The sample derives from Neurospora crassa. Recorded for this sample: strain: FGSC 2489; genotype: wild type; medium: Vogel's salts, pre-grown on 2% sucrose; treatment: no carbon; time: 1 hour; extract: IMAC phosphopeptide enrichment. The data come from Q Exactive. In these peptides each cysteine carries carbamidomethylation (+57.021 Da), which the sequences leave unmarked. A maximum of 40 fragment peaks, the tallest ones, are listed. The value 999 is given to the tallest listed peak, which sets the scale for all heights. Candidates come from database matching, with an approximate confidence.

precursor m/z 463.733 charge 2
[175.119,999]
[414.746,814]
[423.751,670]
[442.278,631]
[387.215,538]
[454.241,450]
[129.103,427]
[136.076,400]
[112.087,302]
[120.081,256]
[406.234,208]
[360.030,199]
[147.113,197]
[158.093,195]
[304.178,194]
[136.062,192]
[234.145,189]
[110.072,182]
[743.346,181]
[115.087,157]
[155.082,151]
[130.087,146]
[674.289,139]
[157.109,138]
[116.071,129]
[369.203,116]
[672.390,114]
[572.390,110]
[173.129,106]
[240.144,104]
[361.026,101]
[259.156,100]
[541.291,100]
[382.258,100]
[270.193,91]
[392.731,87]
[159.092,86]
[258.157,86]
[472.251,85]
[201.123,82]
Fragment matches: 175.12 is y1 +R, 442.28 is y4 +PGI, 304.18 is b2 +RF, 157.11 is y1-H2O, 158.09 is y1-NH3, 270.19 is y2-H2O, 672.39 is y6-H3PO4, 387.22 is b3-H3PO4, 541.29 is b5-H3PO4, 414.75 is prec-H3PO4²⁺, 155.08 is PG internal, 112.09 is immonium R-NH3, 120.08 is immonium F
Assignment: RFT(+79.97)PGIR 99%
Chemical formula: C38H64N13O12P
Share of listed intensity explained: 47%
Bonds covered: 3 of 6
Measured neutral mass: 925.451 Da